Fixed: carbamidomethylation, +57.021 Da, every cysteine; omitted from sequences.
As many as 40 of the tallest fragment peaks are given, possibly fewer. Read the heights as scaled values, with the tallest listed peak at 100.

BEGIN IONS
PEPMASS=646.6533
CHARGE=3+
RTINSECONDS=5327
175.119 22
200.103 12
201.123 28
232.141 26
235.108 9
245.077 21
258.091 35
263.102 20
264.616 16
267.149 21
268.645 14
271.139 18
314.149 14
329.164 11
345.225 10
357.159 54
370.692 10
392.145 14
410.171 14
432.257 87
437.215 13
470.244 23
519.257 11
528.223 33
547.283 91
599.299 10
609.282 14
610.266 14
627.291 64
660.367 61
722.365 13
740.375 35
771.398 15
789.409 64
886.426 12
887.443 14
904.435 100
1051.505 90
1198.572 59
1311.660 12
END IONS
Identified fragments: 175.119: y1 +R; 232.141: y2 +G; 345.225: y3 +I; 432.257: y4 +S; 547.283: y5 +D; 660.367: y6 +L; 789.409: y7 +E; 904.435: y8 +D; 1051.505: y9 +F; 1198.572: y10 +F; 1311.660: y11 +L; 200.103: b2 +QA; 271.139: b3 +A; 528.223: b5 +PC; 627.291: b6 +V; 740.375: b7 +L; 887.443: b8 +F; 771.398: y7-H2O; 886.426: y8-H2O; 609.282: b6-H2O; 610.266: b6-NH3; 722.365: b7-H2O; 599.299: a6; 201.123: internal SI; 235.108: internal FD-CO; 245.077: internal DE; 258.091: internal PC; 263.102: internal FD; 357.159: internal PCV; 392.145: internal FDE; 410.171: internal FFD; 470.244: internal PCVL
Proposed sequence: QAAPCVLFFDELDSIGR, 99%
Modified residues: only the fixed ones | Monoisotopic mass: 1936.9353 Da | Precursor error: +1.4 ppm | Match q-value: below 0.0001 | Protein's organism: Entamoeba histolytica | Neutral mass: 1936.938 Da

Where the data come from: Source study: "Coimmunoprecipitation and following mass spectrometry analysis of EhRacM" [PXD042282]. Organism(s): Entamoeba histolytica HM-1:IMSS. Sample conditions: strain: HM-1:IMSS; material: trophozoites; genotype: empty vector (pEhEx-HA mock); treatment: DSP crosslinking; medium: BIS medium; extract: anti-HA co-immunoprecipitation eluate. The digestion used trypsin. Acquisition was done on Orbitrap Fusion Lumos.